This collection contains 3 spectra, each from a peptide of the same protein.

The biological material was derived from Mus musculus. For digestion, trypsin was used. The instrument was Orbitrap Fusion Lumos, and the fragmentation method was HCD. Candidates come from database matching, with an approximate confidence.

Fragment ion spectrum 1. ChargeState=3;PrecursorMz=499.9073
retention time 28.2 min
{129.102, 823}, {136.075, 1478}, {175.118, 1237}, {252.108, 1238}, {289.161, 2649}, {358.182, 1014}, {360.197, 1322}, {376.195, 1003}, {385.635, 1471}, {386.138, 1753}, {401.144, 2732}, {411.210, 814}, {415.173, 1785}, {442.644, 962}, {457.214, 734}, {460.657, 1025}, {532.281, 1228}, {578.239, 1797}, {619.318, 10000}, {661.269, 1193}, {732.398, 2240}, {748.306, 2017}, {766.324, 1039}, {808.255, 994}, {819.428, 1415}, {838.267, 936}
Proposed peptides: {"HNYYTSISK[+114.0429]DR": 0.99}
Assignments: y1 175.118, y3 532.281, y4 619.318, y5 732.398, y6 819.428, b2 252.108, b3 415.173, b4 578.239, b6 766.324, b5-H2O 661.269, b6-H2O 748.306, imm(Y) 136.075

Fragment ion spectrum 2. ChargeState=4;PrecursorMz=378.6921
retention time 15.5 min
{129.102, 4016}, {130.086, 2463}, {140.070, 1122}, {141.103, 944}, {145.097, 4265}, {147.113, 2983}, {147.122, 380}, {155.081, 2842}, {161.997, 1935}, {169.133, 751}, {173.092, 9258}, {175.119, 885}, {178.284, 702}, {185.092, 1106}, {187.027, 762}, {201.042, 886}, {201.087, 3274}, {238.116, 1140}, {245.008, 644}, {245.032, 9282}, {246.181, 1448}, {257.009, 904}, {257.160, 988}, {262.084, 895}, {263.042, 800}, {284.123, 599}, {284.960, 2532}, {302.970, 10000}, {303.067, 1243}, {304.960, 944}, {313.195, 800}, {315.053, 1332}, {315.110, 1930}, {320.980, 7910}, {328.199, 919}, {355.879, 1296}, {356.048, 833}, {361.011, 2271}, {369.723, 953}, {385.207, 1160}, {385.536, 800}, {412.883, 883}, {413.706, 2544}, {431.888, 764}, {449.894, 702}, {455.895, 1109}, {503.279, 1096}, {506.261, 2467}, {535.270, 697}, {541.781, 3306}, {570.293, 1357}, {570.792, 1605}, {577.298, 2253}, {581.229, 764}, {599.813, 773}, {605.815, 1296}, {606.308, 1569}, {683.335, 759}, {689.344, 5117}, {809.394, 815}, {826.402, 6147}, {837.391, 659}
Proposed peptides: {"AETAAK[+114.0429]HGEEQVK": 0.99}
Assignments: y1 147.113, y2 246.181, y4 503.279, y6 689.344, y7 826.402, y7++ 413.706, y9++ 570.293, y10++ 605.815, b2 201.087, y1-H2O 129.102, y1-NH3 130.086, b3-H2O 284.123, a2 173.092, y9++ 13C 570.792

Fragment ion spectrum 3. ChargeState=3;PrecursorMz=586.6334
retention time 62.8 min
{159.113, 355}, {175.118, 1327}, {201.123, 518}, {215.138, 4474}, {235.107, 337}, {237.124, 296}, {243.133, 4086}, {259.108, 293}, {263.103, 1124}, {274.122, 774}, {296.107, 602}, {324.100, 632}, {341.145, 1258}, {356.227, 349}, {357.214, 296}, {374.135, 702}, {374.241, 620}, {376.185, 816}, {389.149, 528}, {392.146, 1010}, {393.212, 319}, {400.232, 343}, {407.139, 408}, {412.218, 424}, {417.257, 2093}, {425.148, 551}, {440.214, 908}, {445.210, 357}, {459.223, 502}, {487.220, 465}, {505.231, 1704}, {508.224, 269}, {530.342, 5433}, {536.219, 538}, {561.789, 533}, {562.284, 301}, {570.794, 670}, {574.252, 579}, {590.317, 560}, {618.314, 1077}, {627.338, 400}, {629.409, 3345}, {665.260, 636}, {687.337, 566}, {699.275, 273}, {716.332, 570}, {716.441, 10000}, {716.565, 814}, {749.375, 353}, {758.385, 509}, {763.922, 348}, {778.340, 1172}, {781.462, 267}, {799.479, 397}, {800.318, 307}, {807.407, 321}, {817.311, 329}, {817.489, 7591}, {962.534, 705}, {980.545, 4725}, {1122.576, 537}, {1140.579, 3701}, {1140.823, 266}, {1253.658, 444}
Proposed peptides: {"IEFDIC[+57.0215]YTSVLK[+114.0429]R": 0.99}
Assignments: y1 175.118, y2 417.257, y3 530.342, y4 629.409, y5 716.441, y6 817.489, y7 980.545, y8 1140.579, y8++ 570.794, y9 1253.658, y9++ 627.338, y11++ 758.385, b2 243.133, b4 505.231, b5 618.314, b6 778.340, y2-NH3 400.232, y6-H2O 799.479, y7-H2O 962.534, y8-H2O 1122.576, y8-H2O++ 561.789, y8-NH3++ 562.284, y11-H2O++ 749.375, b4-H2O 487.220, a2 215.138, a5 590.317, internal FD-CO 235.107, internal FD 263.103, internal IC[+57.0215] 274.122, internal C[+57.0215]Y-CO 296.107, internal C[+57.0215]Y 324.100, internal LK[+114.0429] 356.227, internal EFD-H2O 374.135, internal FDI 376.185, internal DIC[+57.0215] 389.149, internal EFD 392.146, internal C[+57.0215]YT-H2O 407.139, internal C[+57.0215]YT 425.148, internal FDIC[+57.0215] 536.219

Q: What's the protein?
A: Phosphoglycerate mutase 2 (Pgam2, O70250).

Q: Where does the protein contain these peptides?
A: IEFDICYTSVLKR (50-62), AETAAKHGEEQVK (101-113), HNYYTSISKDR (130-140).

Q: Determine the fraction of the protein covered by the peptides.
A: 15%, that is 37 of 253 residues.